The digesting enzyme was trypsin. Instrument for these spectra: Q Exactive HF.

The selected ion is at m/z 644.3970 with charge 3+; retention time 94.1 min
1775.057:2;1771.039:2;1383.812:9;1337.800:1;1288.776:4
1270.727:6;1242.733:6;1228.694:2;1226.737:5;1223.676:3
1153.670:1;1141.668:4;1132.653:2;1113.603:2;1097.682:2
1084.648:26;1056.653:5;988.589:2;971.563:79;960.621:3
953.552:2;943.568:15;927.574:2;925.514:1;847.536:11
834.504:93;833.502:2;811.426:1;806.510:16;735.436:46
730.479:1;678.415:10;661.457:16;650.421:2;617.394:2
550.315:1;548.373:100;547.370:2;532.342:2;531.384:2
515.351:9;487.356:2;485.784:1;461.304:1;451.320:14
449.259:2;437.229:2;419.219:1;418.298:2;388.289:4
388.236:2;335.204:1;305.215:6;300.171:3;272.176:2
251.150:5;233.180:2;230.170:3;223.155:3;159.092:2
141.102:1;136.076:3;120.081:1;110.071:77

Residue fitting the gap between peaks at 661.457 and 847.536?
Difference 186.079, in line with tryptophan (W) (residue mass 186.079).

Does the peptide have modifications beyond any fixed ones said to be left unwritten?
Yep: a TMTpro tag on the N-terminus and a TMTpro tag on K11.

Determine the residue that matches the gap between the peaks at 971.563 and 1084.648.
Delta = 113.085; match: leucine or isoleucine (L/I) (residue mass 113.084).

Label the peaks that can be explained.
110.071 [immonium H]; 136.076 [immonium Y]; 159.092 [immonium W]; 223.155 [HL-CO internal]; 251.150 [HL internal]; 272.176 [LW-CO internal]; 300.171 [LW internal]; 305.215 [cleaved tag]; 437.229 [HLW internal]; 451.320 [y1]; 487.356 [a2]; 515.351 [b2]; 548.373 [y2]; 550.315 [HLWL internal]; 650.421 [a3]; 661.457 [y3]; 678.415 [b3]; 735.436 [b4]; 806.510 [a5]; 834.504 [b5]; 847.536 [y4]; 943.568 [a6]; 953.552 [b6-H2O]; 960.621 [y5]; 971.563 [b6]; 1056.653 [a7]; 1084.648 [b7]; 1097.682 [y6]; 1242.733 [a8]; 1270.727 [b8]; 1383.812 [b9]

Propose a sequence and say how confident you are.
(tmtpro)-PLYGVHLWLPK(tmtpro) [very high, 99%]

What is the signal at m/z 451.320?
m/z 451.320 is y1: the last residue (K), charge 1+.

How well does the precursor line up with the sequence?
Using the theoretical m/z of 644.3969, one obtains an error of +0.1 ppm.

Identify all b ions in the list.
b2, b3, b4, b5, b6, b7, b8 and b9.

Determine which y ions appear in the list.
y1, y2, y3, y4, y5 and y6.